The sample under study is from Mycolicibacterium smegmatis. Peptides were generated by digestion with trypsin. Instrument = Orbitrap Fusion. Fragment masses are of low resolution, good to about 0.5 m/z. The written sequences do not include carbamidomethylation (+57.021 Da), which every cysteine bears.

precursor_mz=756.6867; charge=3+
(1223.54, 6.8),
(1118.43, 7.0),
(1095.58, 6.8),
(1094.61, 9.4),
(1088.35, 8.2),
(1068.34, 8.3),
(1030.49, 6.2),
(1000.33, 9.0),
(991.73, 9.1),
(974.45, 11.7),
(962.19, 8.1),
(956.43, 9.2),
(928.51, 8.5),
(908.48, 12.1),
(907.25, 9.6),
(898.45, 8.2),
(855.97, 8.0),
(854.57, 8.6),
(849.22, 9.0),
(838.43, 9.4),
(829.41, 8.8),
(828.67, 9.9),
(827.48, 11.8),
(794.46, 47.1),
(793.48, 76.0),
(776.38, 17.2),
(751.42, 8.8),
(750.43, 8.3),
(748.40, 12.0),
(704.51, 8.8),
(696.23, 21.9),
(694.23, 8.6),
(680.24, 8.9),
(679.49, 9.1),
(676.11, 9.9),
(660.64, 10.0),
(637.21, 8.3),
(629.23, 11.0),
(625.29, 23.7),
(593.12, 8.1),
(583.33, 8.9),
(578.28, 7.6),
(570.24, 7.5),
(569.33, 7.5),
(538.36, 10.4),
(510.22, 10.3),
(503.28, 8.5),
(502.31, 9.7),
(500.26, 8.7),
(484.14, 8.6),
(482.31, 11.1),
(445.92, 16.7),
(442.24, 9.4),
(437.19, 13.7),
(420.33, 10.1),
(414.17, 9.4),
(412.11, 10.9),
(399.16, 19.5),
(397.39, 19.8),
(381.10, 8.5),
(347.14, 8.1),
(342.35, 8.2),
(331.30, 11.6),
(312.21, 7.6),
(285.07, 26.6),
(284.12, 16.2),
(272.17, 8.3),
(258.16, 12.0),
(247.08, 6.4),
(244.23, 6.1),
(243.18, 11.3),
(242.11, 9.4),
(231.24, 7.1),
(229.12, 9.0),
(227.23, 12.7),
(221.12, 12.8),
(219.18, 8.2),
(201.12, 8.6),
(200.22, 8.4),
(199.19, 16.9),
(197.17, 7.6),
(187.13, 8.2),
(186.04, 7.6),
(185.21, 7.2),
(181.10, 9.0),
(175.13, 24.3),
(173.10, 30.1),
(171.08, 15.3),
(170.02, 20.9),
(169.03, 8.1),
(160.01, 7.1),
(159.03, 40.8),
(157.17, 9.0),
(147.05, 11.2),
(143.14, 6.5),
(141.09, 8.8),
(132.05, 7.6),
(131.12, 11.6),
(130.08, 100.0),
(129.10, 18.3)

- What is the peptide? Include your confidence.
  SLPTPEGDTFEWDPASTYVR (99%)

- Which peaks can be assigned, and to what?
  793.48: y7
794.46: y7 isotope
159.03: imm. W
173.10: a2
175.13: y1
625.29: y5 or b6
696.23: y6
399.16: b4
776.38: y7-NH3
437.19: y3
908.48: y8
538.36: y4
1094.61: y9
201.12: b2
898.45: b9
1223.54: y10
1095.58: y9 isotope

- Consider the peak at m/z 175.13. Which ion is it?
  m/z: 175.13 | Ion: y1 | Description: the last residue (R), charge 1+

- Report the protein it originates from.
  Aconitate hydratase A (acnA, A0QX20), residues 666 to 685.

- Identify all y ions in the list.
  y1, y3, y4, y6, y7, y8, y9 and y10.

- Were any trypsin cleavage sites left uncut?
  Missed sites: 0.